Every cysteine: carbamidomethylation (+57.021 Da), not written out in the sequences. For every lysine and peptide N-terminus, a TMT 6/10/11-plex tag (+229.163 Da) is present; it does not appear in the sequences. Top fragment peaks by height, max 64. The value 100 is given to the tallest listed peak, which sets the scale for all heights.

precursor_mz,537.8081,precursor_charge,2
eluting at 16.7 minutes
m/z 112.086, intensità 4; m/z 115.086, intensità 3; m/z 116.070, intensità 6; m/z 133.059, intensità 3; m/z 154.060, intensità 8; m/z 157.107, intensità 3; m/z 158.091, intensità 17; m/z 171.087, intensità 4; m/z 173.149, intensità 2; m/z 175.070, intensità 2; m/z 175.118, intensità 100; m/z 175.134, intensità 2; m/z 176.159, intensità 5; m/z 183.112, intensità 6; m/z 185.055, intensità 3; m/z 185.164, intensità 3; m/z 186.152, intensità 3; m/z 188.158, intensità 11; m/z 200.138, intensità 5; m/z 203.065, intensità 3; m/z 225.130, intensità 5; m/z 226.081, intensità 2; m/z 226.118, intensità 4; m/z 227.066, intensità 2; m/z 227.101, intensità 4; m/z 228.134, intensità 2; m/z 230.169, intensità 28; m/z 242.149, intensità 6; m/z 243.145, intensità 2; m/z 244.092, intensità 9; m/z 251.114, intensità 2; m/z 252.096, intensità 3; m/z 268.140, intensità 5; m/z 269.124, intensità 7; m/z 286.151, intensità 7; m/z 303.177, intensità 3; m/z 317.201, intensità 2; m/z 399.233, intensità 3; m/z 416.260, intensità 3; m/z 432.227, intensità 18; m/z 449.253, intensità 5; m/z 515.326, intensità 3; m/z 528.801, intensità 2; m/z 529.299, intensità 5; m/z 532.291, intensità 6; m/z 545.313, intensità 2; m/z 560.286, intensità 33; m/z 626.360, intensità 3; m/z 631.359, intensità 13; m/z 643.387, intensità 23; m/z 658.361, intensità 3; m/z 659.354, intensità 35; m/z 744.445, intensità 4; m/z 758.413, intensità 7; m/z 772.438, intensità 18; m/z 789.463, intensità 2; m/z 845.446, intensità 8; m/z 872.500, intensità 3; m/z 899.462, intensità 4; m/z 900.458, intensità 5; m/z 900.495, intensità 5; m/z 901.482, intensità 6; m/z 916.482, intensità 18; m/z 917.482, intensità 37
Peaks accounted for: 175.118: y1 +R; 303.177: y2 +Q; 416.260: y3 +L; 515.326: y4 +V; 643.387: y5 +Q; 758.413: y6 +D; 317.201: b1 +S; 432.227: b2 +D; 560.286: b3 +Q; 659.354: b4 +V; 772.438: b5 +L; 900.495: b6 +Q; 157.107: y1-18; 158.091: y1-17; 286.151: y2-17; 399.233: y3-17; 626.360: y5-17; 532.291: a3; 631.359: a4; 744.445: a5; 872.500: a6; 528.801: parent-18^2+; 529.299: parent-17^2+; 200.138: int. QV-28; 228.134: int. QV; 242.149: int. LQ; 244.092: int. DQ; 112.086: immonium R-17; 230.169: tag ion
Suggested sequence: SDQVLQR, near certain, 99%
Molecular formula: C42[13C]4H80N13[15N]O15
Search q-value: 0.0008
Order taken from the database: none

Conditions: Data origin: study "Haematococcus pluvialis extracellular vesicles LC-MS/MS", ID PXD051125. Sample conditions: organism: Haematococcus pluvialis; material: extracellular vesicles from culture medium; treatment: high light (350 µmol/m2/s) and sodium acetate (45 mM) stress; extract: exosome protein extraction kit, tryptic peptides; method: TMT labelling, HPLC fractionation, LC-MS/MS. Proteolysis was carried out with trypsin.